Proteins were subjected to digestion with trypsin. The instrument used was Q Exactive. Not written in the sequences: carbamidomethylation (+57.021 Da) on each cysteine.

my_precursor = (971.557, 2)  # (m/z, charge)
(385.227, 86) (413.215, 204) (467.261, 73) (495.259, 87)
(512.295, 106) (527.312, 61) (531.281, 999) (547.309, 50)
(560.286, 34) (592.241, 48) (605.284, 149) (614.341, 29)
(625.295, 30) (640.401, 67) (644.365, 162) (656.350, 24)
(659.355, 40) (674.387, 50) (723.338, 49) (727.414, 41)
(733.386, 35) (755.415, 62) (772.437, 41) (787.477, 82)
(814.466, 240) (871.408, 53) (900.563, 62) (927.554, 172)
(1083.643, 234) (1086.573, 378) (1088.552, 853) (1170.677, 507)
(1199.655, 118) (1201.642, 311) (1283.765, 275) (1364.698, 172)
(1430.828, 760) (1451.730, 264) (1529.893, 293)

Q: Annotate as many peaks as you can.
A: 531.281 (y5), 644.365 (y6 +I), 814.466 (y8 +GL), 927.554 (y9 +L), 1083.643 (y11 +GV), 1170.677 (y12 +S), 1283.765 (y13 +L), 1430.828 (y14 +F), 1529.893 (y15 +V), 413.215 (b4), 659.355 (b6 +VF), 772.437 (b7 +L), 495.259 (b5-NH3), 755.415 (b7-NH3)

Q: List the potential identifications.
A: ANNLVFLSGVLGLIPETGK
Match probability: 99%

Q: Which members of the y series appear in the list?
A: y5, y6, y8, y9, y11, y12, y13, y14 and y15.

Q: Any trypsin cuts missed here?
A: None present.

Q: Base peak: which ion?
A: The peak at m/z 531.281 is the ion y5, which here means the last 5 residues (PETGK), charge 1+.